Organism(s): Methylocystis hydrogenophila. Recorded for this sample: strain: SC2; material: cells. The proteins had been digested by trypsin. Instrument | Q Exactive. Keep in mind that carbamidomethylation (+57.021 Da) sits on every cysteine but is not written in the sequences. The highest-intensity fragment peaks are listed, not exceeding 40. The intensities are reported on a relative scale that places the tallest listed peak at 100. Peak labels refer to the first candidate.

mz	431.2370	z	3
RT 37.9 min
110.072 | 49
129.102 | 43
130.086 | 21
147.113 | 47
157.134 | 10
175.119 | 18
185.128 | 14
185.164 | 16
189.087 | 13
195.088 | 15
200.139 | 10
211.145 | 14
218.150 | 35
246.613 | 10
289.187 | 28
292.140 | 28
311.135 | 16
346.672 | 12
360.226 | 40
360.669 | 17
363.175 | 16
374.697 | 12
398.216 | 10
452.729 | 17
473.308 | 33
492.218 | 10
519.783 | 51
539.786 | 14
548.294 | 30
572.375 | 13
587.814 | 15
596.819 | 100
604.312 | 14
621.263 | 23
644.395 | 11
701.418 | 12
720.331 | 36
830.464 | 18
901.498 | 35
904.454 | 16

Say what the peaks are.
y1 +K 147.11 | y2 +A 218.15 | y3 +A 289.19 | y4 +A 360.23 | y5 +L 473.31 | y6 +V 572.38 | y7 +E 701.42 | y8 +E 830.46 | y9 +A 901.50 | y10^2 +H 519.78 | y11^2 +G 548.29 | y12^2 +P 596.82 | y12^3 398.22 | b7 720.33 | b7^2 360.67 | y1-H2O 129.10 | y1-NH3 130.09 | y2-H2O 200.14 | y11-NH3^2 539.79 | y12-H2O^2 587.81 | int. LA-CO 157.13 | int. LA 185.13 | int. GH 195.09 | int. PGH 292.14 | int. PGHA 363.18 | int. PGHAE 492.22 | int. PGHAEE 621.26 | immonium H 110.07

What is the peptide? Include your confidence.
VPGHAEEVLAAAK
Conf.: 99%